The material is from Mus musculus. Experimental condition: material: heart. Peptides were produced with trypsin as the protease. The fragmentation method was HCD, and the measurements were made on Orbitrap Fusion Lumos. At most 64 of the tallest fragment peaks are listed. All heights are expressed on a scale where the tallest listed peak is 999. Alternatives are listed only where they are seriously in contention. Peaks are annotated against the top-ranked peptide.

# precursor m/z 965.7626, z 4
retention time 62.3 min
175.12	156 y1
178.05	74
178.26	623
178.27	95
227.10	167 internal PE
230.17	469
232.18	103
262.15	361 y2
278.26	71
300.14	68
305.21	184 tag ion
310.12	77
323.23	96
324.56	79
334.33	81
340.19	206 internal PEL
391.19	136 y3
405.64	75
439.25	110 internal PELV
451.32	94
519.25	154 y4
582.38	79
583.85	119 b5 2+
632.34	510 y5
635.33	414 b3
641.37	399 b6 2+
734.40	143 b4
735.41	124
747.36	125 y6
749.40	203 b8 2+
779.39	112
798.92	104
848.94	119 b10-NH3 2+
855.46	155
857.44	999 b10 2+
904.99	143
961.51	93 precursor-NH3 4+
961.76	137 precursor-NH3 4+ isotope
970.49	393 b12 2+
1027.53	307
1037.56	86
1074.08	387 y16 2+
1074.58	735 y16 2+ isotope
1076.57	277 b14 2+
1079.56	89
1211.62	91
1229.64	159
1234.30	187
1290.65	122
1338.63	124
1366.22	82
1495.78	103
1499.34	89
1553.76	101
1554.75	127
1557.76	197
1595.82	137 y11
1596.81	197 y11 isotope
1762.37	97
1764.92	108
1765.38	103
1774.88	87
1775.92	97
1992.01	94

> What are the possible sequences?
(tmtpro)-TNDVK(tmtpro)DSETDPELVITGEEK(tmtpro)DIQESR (99%)

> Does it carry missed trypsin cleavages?
2 missed: after K5 and K20.

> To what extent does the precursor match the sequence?
The theoretical m/z is 965.7612, which gives an error of +1.5 ppm.